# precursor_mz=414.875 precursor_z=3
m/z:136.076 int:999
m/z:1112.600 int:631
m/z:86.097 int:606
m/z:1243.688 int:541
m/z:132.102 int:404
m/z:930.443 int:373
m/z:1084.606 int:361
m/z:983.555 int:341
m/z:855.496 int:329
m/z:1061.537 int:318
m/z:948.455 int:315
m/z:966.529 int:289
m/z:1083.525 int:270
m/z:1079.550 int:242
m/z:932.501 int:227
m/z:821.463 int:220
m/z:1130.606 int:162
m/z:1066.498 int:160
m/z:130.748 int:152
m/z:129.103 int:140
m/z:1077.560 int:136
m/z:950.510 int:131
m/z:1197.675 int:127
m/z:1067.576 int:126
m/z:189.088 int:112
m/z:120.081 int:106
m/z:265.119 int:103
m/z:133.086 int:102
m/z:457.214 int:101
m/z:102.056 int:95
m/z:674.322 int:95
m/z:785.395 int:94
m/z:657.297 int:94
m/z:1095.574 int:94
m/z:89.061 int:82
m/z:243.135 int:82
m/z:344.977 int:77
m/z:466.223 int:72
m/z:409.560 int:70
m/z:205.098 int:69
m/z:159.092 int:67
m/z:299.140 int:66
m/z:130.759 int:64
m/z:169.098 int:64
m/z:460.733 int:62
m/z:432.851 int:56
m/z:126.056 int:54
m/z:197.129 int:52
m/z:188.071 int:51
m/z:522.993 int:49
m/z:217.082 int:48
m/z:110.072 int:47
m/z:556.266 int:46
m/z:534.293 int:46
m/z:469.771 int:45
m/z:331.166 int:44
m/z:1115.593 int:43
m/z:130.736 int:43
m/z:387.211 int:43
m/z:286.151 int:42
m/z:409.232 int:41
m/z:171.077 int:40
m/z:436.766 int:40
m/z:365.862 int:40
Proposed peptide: REQNEKYYL
Confidence: very high, 98%
Modified residues: none
Explained intensity: 31%
Cleavages seen: 5 of 8
Protein match: Paired amphipathic helix protein Sin3a (SIN3A, Q96ST3)
Measured neutral mass: 1241.603 Da
Order taken from the database: R1-E2, Q3-E5
Peaks accounted for:
m/z 86.097: L/I immonium
m/z 102.056: E immonium
m/z 132.102: y1
m/z 136.076: Y immonium
m/z 286.151: b2
m/z 466.223: b7-17^2
m/z 556.266: b8^2
m/z 657.297: b5
m/z 785.395: b6
m/z 930.443: b7-18
m/z 948.455: b7

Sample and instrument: The sample under study is from Homo sapiens. Recorded for this sample: material: xenograft tumor from NSG mouse; clinical group: acute myeloid leukemia; extract: MHC class I peptides. Measurement was carried out with no protease digestion. Data acquired on Q Exactive HF.